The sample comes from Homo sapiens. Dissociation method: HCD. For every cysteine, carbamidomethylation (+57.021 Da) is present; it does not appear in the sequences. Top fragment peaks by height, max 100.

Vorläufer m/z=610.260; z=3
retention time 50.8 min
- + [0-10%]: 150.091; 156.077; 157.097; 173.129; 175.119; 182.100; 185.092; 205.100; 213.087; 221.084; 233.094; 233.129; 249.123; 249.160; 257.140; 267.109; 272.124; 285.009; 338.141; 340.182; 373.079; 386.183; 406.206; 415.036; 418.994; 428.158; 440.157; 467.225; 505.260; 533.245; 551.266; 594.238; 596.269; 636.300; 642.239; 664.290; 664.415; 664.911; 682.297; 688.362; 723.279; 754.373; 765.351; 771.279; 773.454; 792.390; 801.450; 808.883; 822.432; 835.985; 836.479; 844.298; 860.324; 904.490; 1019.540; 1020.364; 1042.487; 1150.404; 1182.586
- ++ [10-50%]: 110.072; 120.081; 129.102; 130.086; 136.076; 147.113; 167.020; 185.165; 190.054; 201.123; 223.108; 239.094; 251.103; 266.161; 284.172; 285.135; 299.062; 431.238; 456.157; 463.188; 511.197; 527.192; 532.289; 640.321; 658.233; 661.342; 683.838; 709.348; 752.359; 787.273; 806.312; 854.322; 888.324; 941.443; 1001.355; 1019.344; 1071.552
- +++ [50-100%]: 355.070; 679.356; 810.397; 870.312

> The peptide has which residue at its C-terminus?
K (lysine).

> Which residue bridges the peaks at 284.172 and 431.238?
Here the gap is 147.066, a match for phenylalanine (F) with its residue mass of 147.068.

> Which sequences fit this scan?
[+42.0106]-M[+15.9949]EHAMETMMFTFHK - 85%

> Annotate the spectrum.
147.113,y1 +K
284.172,y2 +H
431.238,y3 +F
532.289,y4 +T
679.356,y5 +F
340.182,y5^2
810.397,y6 +M
941.443,y7 +M
1042.487,y8 +T
190.054,b1 +[+42.0106]-M[+15.9949]
456.157,b3 +EH
527.192,b4 +A
658.233,b5 +M
787.273,b6 +E
888.324,b7 +T
1150.404,b9 +MM
129.102,y1-H2O
130.086,y1-NH3
266.161,y2-H2O
661.342,y5-H2O
792.390,y6-H2O
594.238,b5-CH4SO
723.279,b6-CH4SO
870.312,b7-H2O
1001.355,b8-H2O
428.158,a3
860.324,a7
205.100,int. TM-CO
233.094,int. TM
249.123,int. FT
257.140,int. FH-CO
267.109,int. EH
285.135,int. FH
386.183,int. TFH
110.072,imm(H)
120.081,imm(F)

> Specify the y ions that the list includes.
y1, y2, y3, y4, y5, y6, y7 and y8.

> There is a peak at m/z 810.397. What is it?
The identity of the m/z 810.397 peak is y6: the last 6 residues (MFTFHK), charge 1+.